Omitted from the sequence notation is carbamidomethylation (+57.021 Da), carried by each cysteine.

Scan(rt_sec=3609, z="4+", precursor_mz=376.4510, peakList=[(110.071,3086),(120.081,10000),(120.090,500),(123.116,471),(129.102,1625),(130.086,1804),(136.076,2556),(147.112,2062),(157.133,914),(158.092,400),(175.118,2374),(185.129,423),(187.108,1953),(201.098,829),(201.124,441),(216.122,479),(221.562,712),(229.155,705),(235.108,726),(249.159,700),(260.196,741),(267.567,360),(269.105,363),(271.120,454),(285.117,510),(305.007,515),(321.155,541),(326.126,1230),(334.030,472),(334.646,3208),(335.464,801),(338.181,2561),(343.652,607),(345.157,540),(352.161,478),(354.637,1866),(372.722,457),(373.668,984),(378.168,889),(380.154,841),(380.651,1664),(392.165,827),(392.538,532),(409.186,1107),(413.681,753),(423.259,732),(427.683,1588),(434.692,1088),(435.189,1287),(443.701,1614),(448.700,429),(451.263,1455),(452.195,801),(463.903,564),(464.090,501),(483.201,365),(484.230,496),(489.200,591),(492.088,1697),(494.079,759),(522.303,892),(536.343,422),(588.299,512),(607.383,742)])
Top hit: IDVHMYHALYLK
Confidence: 99%
Modified residues: none; Monoisotopic mass: 1501.7752 Da; Precursor error: -0.2 ppm; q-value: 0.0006; Neutral mass: 1501.775 Da; Stretches of unproven order: D2-V3, H4-Y6
Peak identities: Imm-H = 110.07 | y1-H2O = 129.10 | y1-NH3 = 130.09 | Imm-Y = 136.08 | y1 = 147.11 | a2 = 201.12 | y2 = 260.20 | internal DVH = 352.16 | y6++ = 372.72 | y9+++ = 392.54 | y3 = 423.26 | y11+++ = 463.90 | internal DVHM = 483.20 | b8++ = 484.23 | y4 = 536.34 | y9++ = 588.30 | y5 = 607.38

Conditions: The proteins underwent trypsin digestion. The instrument was Q Exactive HF-X, and the fragmentation method was HCD.